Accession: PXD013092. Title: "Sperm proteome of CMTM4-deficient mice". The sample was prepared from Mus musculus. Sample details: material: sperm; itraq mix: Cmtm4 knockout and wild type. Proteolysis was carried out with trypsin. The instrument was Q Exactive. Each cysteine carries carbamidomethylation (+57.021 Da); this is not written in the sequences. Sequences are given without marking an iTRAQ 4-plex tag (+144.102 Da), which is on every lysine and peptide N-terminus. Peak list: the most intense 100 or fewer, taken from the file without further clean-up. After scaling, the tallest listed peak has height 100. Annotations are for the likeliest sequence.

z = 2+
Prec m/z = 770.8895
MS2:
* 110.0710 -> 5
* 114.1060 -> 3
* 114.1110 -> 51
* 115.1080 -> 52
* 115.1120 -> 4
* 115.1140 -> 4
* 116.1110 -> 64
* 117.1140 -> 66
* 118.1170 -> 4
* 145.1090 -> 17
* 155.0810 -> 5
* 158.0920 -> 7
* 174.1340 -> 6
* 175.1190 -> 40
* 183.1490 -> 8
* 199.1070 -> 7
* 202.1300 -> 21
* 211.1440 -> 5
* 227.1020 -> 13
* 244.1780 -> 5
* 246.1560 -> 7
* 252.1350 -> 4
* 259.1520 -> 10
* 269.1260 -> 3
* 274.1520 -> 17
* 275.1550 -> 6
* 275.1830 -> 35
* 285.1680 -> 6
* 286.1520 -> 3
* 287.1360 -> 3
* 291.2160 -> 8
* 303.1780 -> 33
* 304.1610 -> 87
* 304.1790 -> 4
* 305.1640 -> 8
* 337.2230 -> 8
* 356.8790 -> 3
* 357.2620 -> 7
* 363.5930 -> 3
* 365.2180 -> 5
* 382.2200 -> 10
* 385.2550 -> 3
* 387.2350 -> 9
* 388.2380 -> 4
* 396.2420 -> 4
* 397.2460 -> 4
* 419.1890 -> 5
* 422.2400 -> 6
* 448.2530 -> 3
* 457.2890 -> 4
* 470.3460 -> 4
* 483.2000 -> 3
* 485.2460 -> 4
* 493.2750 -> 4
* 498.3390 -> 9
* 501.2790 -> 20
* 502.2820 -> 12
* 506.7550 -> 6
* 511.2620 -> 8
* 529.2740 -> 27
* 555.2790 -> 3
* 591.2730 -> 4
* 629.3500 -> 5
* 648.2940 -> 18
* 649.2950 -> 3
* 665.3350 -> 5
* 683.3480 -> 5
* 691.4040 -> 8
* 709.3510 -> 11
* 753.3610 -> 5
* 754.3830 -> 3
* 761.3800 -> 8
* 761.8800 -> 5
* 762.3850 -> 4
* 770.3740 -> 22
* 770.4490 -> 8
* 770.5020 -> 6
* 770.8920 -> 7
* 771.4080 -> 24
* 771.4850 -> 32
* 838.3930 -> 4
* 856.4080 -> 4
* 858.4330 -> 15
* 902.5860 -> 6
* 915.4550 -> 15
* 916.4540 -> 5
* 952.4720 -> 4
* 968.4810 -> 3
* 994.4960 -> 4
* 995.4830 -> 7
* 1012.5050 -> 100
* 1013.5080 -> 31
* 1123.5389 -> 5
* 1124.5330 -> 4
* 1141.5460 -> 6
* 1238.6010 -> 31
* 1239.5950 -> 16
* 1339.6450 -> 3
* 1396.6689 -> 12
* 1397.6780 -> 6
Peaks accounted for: 114.11 reporter, 114.11 reporter, 115.11 reporter, 115.11 reporter, 115.11 reporter, 116.11 reporter, 117.11 reporter, 118.12 reporter 13C, 145.11 tag ion, 155.08 int. PG, 158.09 y1-NH3, 174.13 a1, 175.12 y1, 183.15 int. PL-CO, 199.11 int. TP, 202.13 b1, 211.14 int. PL, 227.10 int. PE, 252.14 int. PGP, 275.18 a2, 285.17 b2-H2O, 286.15 y2-H2O, 287.14 y2-NH3, 303.18 b2, 304.16 y2, 304.18 b2 13C, 305.16 y2 13C, 365.22 int. PGPL, 382.22 b3-H2O, 419.19 y3, 422.24 int. PGPLG, 493.28 int. PGPLGA, 501.28 a4, 502.28 a4 13C, 506.76 y10^2, 511.26 b4-H2O, 529.27 b4, 555.28 int. PLGATD, 591.27 y5, 648.29 y6, 649.30 y6 13C, 665.34 b6-H2O, 683.35 b6, 761.38 y7, 762.39 y7 13C, 770.89 precursor^2, 858.43 y8, 915.46 y9, 916.45 y9 13C, 994.50 y10-H2O, 995.48 y10-NH3, 1012.51 y10, 1013.51 y10 13C, 1123.54 y11-H2O, 1124.53 y11-H2O 13C, 1141.55 y11, 1238.60 y12, 1239.60 y12 13C, 1339.65 y13
Plausible peptides:
  GTPEPGPLGATDER | 99%
Theoretical neutral mass: 1539.7651 Da
Precursor mass error: -0.4 ppm
Matched intensity: 76%
Bonds covered: 12 of 13
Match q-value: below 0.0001
Measured neutral mass: 1539.764 Da
Order not fixed by the main ion series: A10-T11